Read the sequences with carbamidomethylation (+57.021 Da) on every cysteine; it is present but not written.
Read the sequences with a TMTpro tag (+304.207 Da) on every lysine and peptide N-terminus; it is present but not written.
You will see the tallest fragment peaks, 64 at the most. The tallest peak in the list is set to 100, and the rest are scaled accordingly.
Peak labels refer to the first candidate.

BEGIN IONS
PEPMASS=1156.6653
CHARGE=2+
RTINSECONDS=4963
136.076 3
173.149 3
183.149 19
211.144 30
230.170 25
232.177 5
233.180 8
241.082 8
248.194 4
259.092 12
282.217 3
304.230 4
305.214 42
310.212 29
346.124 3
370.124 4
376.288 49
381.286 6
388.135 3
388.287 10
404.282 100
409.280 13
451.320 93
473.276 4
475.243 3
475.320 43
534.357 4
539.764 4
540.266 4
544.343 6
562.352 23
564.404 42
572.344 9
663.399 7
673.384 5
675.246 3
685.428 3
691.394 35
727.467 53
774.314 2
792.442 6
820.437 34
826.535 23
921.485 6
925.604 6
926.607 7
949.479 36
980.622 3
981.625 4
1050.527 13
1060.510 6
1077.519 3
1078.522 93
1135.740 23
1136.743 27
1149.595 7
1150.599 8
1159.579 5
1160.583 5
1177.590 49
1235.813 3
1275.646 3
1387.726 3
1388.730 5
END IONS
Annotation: 451.32 (y1 +K) | 564.40 (y2 +L) | 727.47 (y3 +Y) | 826.54 (y4 +V) | 925.60 (y5 +V) | 1135.74 (y7 +PL) | 404.28 (b1 +V) | 475.32 (b2 +A) | 562.35 (b3 +S) | 691.39 (b4 +E) | 820.44 (b5 +E) | 949.48 (b6 +E) | 1078.52 (b7 +E) | 1177.59 (b8 +V) | 1387.73 (b10 +PL) | 544.34 (b3-H2O) | 673.38 (b4-H2O) | 1060.51 (b7-H2O) | 1159.58 (b8-H2O) | 376.29 (a1) | 534.36 (a3) | 663.40 (a4) | 792.44 (a5) | 921.49 (a6) | 1050.53 (a7) | 1149.60 (a8) | 183.15 (int(PL-CO)) | 211.14 (int(PL)) | 241.08 (int(EE-H2O)) | 259.09 (int(EE)) | 310.21 (int(VPL)) | 346.12 (int(SEE)) | 370.12 (int(EEE-H2O)) | 388.14 (int(EEE)) | 409.28 (int(VPLV)) | 572.34 (int(PLVVY)) | 685.43 (int(PLVVYL)) | 136.08 (imm(Y)) | 305.21 (intact tag) | 926.61 (y5 isotope) | 1136.74 (y7 isotope) | 1150.60 (a8 isotope) | 1160.58 (b8-H2O isotope) | 1388.73 (b10 isotope)
Peptide: VASEEEEVPLVVYLK
Assignment confidence: firm, 99%
Precursor error: -0.5 ppm
Share of listed intensity explained: 91%
Cleavages seen: 13 of 14
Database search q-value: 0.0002
Species: Rattus norvegicus
Precursor neutral mass: 2311.316 Da

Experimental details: The sample derives from Rattus norvegicus. Recorded for this sample: material: whole brain. The digest was prepared with trypsin. The instrument was Orbitrap Fusion, and the fragmentation method was HCD.